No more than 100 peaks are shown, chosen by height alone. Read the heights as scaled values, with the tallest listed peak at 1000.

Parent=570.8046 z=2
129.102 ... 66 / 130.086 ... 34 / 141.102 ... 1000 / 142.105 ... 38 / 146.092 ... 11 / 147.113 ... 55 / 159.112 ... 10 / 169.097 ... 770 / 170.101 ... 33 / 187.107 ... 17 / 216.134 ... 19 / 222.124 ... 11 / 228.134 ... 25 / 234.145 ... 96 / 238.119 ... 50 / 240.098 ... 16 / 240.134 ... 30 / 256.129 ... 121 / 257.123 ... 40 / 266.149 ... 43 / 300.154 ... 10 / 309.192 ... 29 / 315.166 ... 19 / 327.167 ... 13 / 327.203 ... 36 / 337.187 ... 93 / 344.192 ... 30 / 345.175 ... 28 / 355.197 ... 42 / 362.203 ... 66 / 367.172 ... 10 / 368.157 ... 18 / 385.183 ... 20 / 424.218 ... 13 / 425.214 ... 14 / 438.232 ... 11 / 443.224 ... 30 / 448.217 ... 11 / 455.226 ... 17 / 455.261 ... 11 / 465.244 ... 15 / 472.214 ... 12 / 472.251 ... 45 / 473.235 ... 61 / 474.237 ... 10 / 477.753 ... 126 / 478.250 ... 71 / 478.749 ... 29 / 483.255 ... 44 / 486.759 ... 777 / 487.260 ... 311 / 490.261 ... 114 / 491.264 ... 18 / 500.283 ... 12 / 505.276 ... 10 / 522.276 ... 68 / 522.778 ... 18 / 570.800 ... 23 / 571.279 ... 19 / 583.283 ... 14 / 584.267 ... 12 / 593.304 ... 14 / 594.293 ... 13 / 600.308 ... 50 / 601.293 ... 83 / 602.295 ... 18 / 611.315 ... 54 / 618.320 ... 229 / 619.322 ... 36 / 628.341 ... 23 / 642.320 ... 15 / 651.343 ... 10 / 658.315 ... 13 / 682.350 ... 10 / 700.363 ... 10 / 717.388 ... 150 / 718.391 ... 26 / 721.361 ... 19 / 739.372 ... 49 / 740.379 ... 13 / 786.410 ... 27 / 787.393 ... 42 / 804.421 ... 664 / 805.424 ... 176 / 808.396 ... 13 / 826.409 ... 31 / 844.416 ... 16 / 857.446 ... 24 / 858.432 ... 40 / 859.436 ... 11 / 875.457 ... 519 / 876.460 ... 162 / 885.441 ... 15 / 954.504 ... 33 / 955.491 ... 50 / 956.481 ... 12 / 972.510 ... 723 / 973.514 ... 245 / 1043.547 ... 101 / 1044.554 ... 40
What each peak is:
ion	m/z
y_1	147.113
y_2	234.145
y_3	362.203
y_4	490.261
y_5	618.320
y_6	717.388
y_7	804.421
y_8	875.457
y_8++	438.232
y_9	972.510
y_9++	486.759
y_10	1043.547
y_10++	522.276
b_2	169.097
b_3	266.149
b_4	337.187
b_5	424.218
b_7	651.343
y_1-H2O	129.102
y_1-NH3	130.086
y_2-H2O	216.134
y_3-H2O	344.192
y_3-NH3	345.175
y_4-H2O	472.251
y_4-NH3	473.235
y_5-H2O	600.308
y_5-NH3	601.293
y_6-NH3	700.363
y_7-H2O	786.410
y_7-NH3	787.393
y_8-H2O	857.446
y_8-NH3	858.432
y_9-H2O	954.504
y_9-NH3	955.491
y_9-H2O++	477.753
b_6-H2O	505.276
a_2	141.102
a_4	309.192
precursor++	570.800
internal SV-CO	159.112
internal SV	187.107
internal VQ	228.134
internal PAS-H2O	238.119
internal APA	240.134
internal PAS	256.129
internal QQ	257.123
internal SVQ	315.166
internal APAS	327.167
internal PASV	355.197
internal QQQ	385.183
internal SVQQ	443.224
internal QQQS	472.214
internal PASVQ	483.255
internal PASVQQ	611.315
a_2 13C	142.105
b_2 13C	170.101
y_4-NH3 13C	474.237
y_9++ 13C	487.260
y_4 13C	491.264
y_10++ 13C	522.778
y_5-NH3 13C	602.295
y_5 13C	619.322
y_6 13C	718.391
y_7 13C	805.424
y_8-NH3 13C	859.436
y_8 13C	876.460
y_9 13C	973.514
y_10 13C	1044.554
Proposed sequence: PAPASVQQQSK
Confidence: 0.99
PTMs: none; Molecular formula: C48H81N15O17; Monoisotopic mass: 1139.5935 Da; Precursor mass error: +1.0 ppm; Cleavages seen: 10 of 10; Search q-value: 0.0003; Neutral mass: 1139.595 Da; Peptide ends: one end was not made by the enzyme; Residues the ladder does not order: none

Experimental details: Protein digestion was performed with trypsin. Setup: Orbitrap Exploris 480, HCD.